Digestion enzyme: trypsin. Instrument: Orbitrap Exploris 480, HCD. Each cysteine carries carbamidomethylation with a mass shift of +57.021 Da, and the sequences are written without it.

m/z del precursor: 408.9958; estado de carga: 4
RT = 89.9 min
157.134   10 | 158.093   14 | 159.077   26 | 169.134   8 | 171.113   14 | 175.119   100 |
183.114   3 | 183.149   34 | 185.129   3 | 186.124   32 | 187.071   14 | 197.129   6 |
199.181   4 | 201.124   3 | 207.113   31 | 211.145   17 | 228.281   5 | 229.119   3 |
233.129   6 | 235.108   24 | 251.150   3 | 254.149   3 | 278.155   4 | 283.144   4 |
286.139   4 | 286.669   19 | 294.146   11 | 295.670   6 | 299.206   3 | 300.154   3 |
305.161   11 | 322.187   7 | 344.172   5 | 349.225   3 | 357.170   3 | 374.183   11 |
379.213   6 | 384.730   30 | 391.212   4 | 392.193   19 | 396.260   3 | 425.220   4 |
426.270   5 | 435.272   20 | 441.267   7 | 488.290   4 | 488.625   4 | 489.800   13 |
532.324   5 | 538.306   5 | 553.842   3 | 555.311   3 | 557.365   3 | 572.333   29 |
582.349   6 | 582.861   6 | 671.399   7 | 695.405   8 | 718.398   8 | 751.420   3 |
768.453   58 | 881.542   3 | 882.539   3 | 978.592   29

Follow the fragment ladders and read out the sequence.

The 4+ precursor ion, m/z 408.9958, has neutral mass 1631.954 Da.

y series, C-terminal residue first, counted from water plus a proton (19.018):
y1 175.119: +156.101 = R
y2 322.187: +147.068 = F
y3 435.272: +113.085 = L/I
y4 572.333: +137.061 = H
y5 671.399: +99.066 = V
y6 768.453: +97.054 = P
y7 881.542: +113.089 = L/I
y8 978.592: +97.050 = P
Remainder from the last y ion to MH+: 654.37 = unidentified residues

b series (read from the N-terminus; start 1.007, a proton):
b2 171.113: +170.106 = perhaps A + V, or G + L/I (order unknown)
b3 286.139: +115.026 = D

b 286.139 plus y 978.592 differs from the neutral mass plus two protons by 369.24 = unidentified residues

Reading, N- to C-terminus: (170.106 Da)D(369.24 Da)PLPVHLFR (unresolved stretches are given as masses). I and L are not distinguished.

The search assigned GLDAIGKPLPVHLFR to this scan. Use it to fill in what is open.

GL weighs 170.106, for the gap of 170.106.
AIGK weighs 369.238, for the gap of 369.24.
Whole peptide: calculated 1631.951 Da, measured 1631.954.

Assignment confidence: 99%
Peak annotations:
157.13 int AI-CO
158.09 y1-NH3
159.08 int DA-CO
169.13 int PV-CO
171.11 b2
175.12 y1
183.15 int PL-CO
185.13 int AI
186.12 int GK
187.07 int DA
197.13 int PV
201.12 int LD-CO
211.15 int PL
229.12 int LD
251.15 int HL
278.16 y4-NH3++
286.14 b3
286.67 y4++
299.21 int IGK
300.15 int LDA
305.16 y2-NH3
322.19 y2
384.73 y6++
396.26 int IGKP
426.27 y11+++
435.27 y3
441.27 y7++
488.29 y13+++
488.63 y13+++ M+1
489.80 y8++
553.84 y9++
555.31 y4-NH3
572.33 y4
582.35 y10++
671.40 y5
751.42 y6-NH3
768.45 y6
881.54 y7
882.54 y7 M+1
978.59 y8